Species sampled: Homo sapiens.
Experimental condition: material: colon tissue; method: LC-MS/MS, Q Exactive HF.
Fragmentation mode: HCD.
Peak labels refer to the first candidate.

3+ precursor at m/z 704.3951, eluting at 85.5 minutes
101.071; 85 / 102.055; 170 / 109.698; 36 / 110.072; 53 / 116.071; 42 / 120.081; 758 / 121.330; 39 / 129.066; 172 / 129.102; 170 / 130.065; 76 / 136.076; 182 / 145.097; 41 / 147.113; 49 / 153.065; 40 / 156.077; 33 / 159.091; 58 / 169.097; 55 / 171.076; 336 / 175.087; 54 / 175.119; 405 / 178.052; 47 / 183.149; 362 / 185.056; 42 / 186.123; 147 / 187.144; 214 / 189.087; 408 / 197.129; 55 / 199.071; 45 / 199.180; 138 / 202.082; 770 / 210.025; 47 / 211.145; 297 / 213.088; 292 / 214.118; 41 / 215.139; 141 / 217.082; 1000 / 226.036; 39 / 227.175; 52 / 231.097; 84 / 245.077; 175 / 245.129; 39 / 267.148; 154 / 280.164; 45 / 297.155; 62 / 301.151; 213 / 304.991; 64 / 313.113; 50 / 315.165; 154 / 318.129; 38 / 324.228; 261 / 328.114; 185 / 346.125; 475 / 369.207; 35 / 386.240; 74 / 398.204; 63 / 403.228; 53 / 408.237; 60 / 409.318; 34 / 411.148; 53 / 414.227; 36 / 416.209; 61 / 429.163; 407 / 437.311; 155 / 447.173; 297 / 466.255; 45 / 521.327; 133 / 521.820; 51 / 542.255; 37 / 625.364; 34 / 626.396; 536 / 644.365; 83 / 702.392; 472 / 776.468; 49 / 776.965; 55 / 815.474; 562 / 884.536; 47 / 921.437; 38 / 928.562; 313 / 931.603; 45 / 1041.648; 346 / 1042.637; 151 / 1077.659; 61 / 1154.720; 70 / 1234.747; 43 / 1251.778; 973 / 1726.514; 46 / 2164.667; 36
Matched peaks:
m/z 102.06: imm(E)
m/z 175.12: y1
m/z 183.15: internal PI-CO
m/z 186.12: internal NV-CO
m/z 187.14: internal TI-CO
m/z 189.09: a2
m/z 197.13: internal VP
m/z 199.07: b2-H2O
m/z 199.18: internal IL-CO
m/z 202.08: internal SN
m/z 211.15: internal PI
m/z 213.09: internal ET-H2O
m/z 214.12: internal NV
m/z 215.14: internal TI
m/z 217.08: b2
m/z 227.18: internal IL
m/z 231.10: internal ET
m/z 245.08: internal DE
m/z 297.16: internal ISN-H2O
m/z 301.15: internal SNV
m/z 315.17: internal ISN
m/z 318.13: a3
m/z 324.23: internal PIL
m/z 328.11: b3-H2O
m/z 346.13: b3
m/z 398.20: internal SNVP
m/z 403.23: y3
m/z 408.24: y7^2
m/z 429.16: b4-H2O
m/z 437.31: internal PILI
m/z 447.17: b4
m/z 521.33: y9^2
m/z 542.26: b5-H2O
m/z 626.40: y11^2
m/z 702.39: y6
m/z 776.47: y14^2
m/z 776.97: y14^2 M+1
m/z 815.47: y7
m/z 928.56: y8
m/z 1041.65: y9
m/z 1154.72: y10
m/z 1234.75: y11-NH3
m/z 1251.78: y11
Candidate peptides:
1. TDETISNVPILILGNKIDR: very strong
Molecular formula: C92H159N25O31
Calculated mass: 2110.1634 Da
Matched intensity: 74%
Bond coverage: 12 of 18
Order not fixed by the main ion series: T1-D2, S6-V8, G14-K16, I17-D18